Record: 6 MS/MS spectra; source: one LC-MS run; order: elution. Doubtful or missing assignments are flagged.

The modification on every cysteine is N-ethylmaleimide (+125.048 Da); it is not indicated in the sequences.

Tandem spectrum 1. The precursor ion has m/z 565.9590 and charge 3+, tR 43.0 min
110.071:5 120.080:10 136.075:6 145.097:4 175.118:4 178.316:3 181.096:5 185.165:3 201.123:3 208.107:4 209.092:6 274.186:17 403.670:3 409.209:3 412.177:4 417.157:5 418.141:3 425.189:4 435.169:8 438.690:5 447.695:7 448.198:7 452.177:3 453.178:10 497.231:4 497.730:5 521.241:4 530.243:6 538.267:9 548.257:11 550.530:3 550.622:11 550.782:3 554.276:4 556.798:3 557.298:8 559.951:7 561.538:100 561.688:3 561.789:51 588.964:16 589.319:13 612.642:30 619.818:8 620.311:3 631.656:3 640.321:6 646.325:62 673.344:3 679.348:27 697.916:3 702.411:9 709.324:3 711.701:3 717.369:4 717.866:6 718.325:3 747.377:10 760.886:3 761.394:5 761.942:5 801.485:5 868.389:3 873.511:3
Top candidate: FNHEGHTAVISIDVR at M+1, probability 99%
Mods: none
Bonds covered: 7 of 14
Precursor neutral mass: 1694.855 Da (M+1 peak)
Labelled peaks:
274.186: y2
589.319: y5
120.080: immonium F
702.411: y6
448.198: b8 2+ M+1
447.695: b8 2+
559.951: parent-NH3 3+
717.866: y13 2+ M+1
497.730: b9 2+ M+1
801.485: y7
110.071: immonium H
438.690: b8-H2O 2+
761.394: b14 2+ M+1
497.231: b9 2+
175.118: y1
412.177: b7 2+
717.369: y13 2+
403.670: b7-NH3 2+
760.886: b14 2+

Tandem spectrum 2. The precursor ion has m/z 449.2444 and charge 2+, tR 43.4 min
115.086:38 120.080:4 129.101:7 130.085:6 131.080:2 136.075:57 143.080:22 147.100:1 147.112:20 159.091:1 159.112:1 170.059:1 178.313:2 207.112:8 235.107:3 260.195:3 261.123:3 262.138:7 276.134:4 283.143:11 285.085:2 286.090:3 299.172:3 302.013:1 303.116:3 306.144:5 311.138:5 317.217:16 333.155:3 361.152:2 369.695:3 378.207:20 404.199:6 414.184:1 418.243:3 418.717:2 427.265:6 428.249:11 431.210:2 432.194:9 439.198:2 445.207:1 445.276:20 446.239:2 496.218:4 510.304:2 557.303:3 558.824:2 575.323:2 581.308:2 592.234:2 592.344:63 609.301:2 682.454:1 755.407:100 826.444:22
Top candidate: AAYFQGLK, probability 99%
Mods: none
Error: -1.5 ppm
Bonds covered: 7 of 7
Precursor neutral mass: 896.474 Da
Specificity: one end was not made by the enzyme
Labelled peaks:
755.407: y6
592.344: y5
136.075: immonium Y
115.086: a2
143.080: b2
826.444: y7
445.276: y4
147.112: y1
378.207: y6 2+
317.217: y3
283.143: internal YF-CO
428.249: y4-NH3
207.112: internal AY-CO
129.101: y1-H2O
130.085: y1-NH3
427.265: y4-H2O
311.138: internal YF
306.144: b3
496.218: internal YFQG
120.080: immonium F
276.134: internal FQ
369.695: y6-NH3 2+
333.155: internal FQG
299.172: internal QGL
235.107: internal AY
260.195: y2
439.198: internal YFQ
575.323: y5-NH3
446.239: internal FQGL

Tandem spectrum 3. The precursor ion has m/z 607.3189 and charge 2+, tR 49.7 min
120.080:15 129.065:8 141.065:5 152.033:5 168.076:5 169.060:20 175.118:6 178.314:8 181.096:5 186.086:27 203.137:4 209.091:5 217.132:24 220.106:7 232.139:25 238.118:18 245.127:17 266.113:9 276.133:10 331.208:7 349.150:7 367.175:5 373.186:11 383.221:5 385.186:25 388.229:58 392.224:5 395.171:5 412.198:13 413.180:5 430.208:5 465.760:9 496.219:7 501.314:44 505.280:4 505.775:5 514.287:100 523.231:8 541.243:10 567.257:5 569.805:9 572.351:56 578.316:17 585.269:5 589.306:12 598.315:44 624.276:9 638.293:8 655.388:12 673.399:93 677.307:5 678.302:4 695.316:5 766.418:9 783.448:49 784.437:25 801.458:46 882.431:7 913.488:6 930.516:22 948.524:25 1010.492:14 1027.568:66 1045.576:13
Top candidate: GQ[Ammonia-loss]PFQTAIGVGR, probability 75%
Precursor neutral mass: 1212.623 Da
Labelled peaks:
514.287: y10-H2O 2+
673.399: y7
1027.568: y10-H2O
388.229: y4
572.351: y6
783.448: y8-H2O
801.458: y8
598.315: parent-H2O 2+
501.314: y5
232.139: y2
784.437: y8-NH3
385.186: a4
948.524: y9
217.132: internal PF-CO
930.516: y9-H2O
169.060: b2
238.118: a3
245.127: internal PF
120.080: immonium F
1045.576: y10
655.388: y7-H2O
373.186: internal PFQ
276.133: internal FQ
541.243: b5
569.805: y11-H2O 2+
624.276: b6-H2O
465.760: y9-H2O 2+
266.113: b3
523.231: b5-H2O
331.208: y3
175.118: y1
181.096: internal Q[Ammonia-loss]P-CO
695.316: b7-H2O
395.171: b4-H2O
413.180: b4
392.224: y8-H2O 2+
141.065: a2
209.091: internal Q[Ammonia-loss]P
152.033: b2-NH3

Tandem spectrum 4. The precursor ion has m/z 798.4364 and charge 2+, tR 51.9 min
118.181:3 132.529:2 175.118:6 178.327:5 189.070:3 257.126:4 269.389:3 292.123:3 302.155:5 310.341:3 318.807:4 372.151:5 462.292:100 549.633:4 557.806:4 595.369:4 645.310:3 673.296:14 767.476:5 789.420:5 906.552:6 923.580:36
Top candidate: GMLAGQDPTIAPLRR, probability 90%
Mods: none
Error: -1.9 ppm
Bonds covered: 4 of 14
Precursor neutral mass: 1594.858 Da
Specificity: one end was not made by the enzyme
Labelled peaks:
462.292: y8 2+
923.580: y8
673.296: b7
175.118: y1
906.552: y8-NH3
372.151: internal AGQD
302.155: b3
595.369: y5-NH3
257.126: internal AGQ
189.070: b2

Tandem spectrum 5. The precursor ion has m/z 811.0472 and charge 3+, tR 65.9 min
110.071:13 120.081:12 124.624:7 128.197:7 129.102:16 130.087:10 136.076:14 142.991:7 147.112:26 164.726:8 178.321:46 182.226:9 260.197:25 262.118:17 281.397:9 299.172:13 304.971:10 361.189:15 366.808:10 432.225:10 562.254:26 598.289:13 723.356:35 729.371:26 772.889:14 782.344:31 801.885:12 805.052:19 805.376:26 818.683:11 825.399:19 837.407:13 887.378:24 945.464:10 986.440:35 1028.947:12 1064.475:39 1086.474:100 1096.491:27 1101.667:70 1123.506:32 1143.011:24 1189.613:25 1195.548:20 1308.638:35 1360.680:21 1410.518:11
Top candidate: RFEAYDWQVLHVEN[Ammonia-loss]GNDDLK, probability 35% / RFEAYDWQVLHVENGN[Ammonia-loss]DDLK, probability 35%
The peaks do not settle the modification site.
Precursor neutral mass: 2430.120 Da
Labelled peaks for the first candidate:
1086.474: b18 2+
1064.475: y18 2+
723.356: b11 2+
986.440: y9
1308.638: b10
1123.506: y10
782.344: b6
1096.491: b8
562.254: y10 2+
805.376: parent-NH3 3+
147.112: y1
260.197: y2
1143.011: b19 2+
887.378: y8
1195.548: b9
805.052: parent-H2O 3+
825.399: y14 2+
129.102: y1-H2O
772.889: b12 2+
136.076: immonium Y
837.407: b13 2+
110.071: immonium H
598.289: b9 2+
120.081: immonium F
1028.947: b17 2+
130.087: y1-NH3

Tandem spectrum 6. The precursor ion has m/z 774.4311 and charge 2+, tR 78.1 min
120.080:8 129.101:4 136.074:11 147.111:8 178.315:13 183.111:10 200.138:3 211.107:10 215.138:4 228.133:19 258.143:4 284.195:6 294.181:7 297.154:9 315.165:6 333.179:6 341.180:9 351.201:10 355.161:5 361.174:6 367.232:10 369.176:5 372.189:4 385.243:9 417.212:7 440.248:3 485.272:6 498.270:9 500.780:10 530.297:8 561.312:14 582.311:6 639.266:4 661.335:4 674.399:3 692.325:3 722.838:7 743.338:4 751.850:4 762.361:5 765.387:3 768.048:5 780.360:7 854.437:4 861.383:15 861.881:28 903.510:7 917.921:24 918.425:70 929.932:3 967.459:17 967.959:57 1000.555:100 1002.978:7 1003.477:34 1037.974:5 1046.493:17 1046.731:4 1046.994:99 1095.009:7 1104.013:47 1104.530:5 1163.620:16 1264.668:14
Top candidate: GLITYPTQIPAFAR, probability 90%
Mods: none
Error: -2.0 ppm
Bonds covered: 6 of 13
Precursor neutral mass: 1546.848 Da
Specificity: one end was not made by the enzyme
Labelled peaks:
1000.555: y9
1163.620: y10
1264.668: y11
561.312: y5
136.074: immonium Y
500.780: y9 2+
367.232: b4-H2O
385.243: b4
120.080: immonium F
530.297: b5-H2O
903.510: y8
284.195: b3
582.311: y10 2+
674.399: y6
440.248: internal PTQI

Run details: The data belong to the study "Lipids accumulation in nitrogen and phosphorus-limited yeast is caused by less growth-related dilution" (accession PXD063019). The study covers Yarrowia lipolytica and Rhodotorula toruloides. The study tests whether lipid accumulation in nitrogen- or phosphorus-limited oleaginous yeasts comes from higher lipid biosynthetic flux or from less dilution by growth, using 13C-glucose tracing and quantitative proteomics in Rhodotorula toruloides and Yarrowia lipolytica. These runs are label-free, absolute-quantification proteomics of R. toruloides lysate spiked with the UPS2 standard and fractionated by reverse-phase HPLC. Cryomilled cells lysed in SDS, reduced, NEM-alkylated, methanol-chloroform precipitated, UPS2 spiked, LysC/trypsin digested, medium-pH reverse-phase fractionated into 24 fractions; label-free DDA on nLC-1200 with Orbitrap Fusion Lumos, 90-min gradient. Enzymatic digestion was performed using trypsin. Fragmentation = HCD.